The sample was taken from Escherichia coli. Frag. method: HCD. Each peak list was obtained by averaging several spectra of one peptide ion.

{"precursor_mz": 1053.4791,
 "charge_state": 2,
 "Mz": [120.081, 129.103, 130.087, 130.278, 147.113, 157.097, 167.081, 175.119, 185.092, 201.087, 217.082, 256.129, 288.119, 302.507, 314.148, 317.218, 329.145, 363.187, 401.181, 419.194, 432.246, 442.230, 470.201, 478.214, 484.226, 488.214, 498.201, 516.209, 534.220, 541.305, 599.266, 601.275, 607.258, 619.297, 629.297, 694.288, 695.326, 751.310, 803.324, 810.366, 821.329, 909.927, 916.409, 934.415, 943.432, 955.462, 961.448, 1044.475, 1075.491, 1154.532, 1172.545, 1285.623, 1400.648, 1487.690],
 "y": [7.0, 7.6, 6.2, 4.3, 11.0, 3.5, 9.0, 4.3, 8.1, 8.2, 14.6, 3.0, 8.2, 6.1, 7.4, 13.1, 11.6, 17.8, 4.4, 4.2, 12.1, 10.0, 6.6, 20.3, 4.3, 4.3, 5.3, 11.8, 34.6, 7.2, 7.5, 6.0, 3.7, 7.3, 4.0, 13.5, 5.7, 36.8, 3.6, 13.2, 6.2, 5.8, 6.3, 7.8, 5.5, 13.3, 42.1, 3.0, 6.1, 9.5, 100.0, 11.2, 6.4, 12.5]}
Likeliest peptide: TDAPSFSDIPNPIGSEN(+0.98)SEK (firm, 99%)
PTMs: deamidation on N17
Molecular formula: C89H136N22O37
Intensity explained: 72%
Cleavages seen: 14 of 19
Fragment annotation: 1172.55 y11+ | 961.45 y9+ | 751.31 y7+ | 534.22 internal-PSFSD | 478.21 y4+ | 363.19 y3+ | 217.08 b2+ | 694.29 y6+ | 1487.69 y14+ | 1285.62 y12+ | 147.11 y1+ | 1154.53 y11-H2O+ | 167.08 internal-PS-H2O | 288.12 b3+ | 185.09 internal-PS | 934.42 b9+ | 129.10 y1-H2O+ | 599.27 internal-PIGSEN(+0.98) | 120.08 immonium F | 1400.65 y13+ | 916.41 b9-H2O+ | 130.09 y1-NH3+ | 821.33 b8+ | 1075.49 y10+ | 909.93 y17++ | 943.43 y9-H2O+ | 419.19 internal-PSFS | 607.26 y5+ | 803.32 b8-H2O+ | 157.10 internal-PS-CO | 256.13 internal-APS | 1044.48 parent-H2O++